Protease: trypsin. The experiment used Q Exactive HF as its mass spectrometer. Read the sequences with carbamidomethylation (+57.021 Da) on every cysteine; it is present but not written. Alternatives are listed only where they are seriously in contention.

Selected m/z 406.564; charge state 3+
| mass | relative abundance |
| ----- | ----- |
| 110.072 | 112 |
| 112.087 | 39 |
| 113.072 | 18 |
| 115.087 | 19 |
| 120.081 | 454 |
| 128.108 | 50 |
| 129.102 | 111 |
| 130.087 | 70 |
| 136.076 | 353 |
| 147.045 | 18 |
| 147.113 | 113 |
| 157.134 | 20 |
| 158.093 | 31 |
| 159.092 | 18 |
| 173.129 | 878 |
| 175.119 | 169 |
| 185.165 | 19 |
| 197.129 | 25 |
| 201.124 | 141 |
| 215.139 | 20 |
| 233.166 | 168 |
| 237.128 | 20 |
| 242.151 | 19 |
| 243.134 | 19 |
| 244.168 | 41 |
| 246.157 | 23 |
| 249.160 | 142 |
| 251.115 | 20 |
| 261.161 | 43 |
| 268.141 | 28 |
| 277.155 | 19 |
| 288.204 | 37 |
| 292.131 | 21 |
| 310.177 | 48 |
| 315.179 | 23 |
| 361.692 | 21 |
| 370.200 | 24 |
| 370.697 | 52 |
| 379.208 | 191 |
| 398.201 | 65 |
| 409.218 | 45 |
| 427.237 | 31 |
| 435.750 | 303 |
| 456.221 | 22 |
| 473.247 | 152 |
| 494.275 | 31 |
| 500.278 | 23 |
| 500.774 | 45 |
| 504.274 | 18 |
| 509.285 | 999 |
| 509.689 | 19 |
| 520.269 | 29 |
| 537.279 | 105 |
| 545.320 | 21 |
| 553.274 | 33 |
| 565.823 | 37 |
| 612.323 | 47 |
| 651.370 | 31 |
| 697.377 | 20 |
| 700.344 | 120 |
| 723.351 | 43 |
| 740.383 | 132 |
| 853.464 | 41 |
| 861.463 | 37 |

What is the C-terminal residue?
The residue is arginine (R).

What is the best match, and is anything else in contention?
SLFLQRPNSR 99%

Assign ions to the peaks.
R-NH3 immonium = 112.087 | F immonium = 120.081 | y1-NH3+ = 158.093 | a2+ = 173.129 | y1+ = 175.119 | b2+ = 201.124 | internal-LF-CO = 233.166 | y4++ = 237.128 | internal-LQ = 242.151 | internal-LF = 261.161 | y5++ = 315.179 | y6-H2O++ = 370.200 | y6-NH3++ = 370.697 | y6++ = 379.208 | y7-NH3++ = 427.237 | y7++ = 435.750 | y4-NH3+ = 456.221 | y4+ = 473.247 | y8-H2O++ = 500.278 | y8-NH3++ = 500.774 | y8++ = 509.285 | internal-FLQR = 545.320 | y9++ = 565.823 | y5-NH3+ = 612.323 | y6-NH3+ = 740.383 | y7-NH3+ = 853.464

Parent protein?
Laminin subunit alpha-3 (LAMA3, Q16787), residues 2417 to 2426.

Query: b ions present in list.
b2.

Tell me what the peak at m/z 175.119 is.
That's y1+ at m/z 175.119, in other words the last residue (R), charge 1+.

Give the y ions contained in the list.
y1, y4, y5, y6, y7, y8 and y9.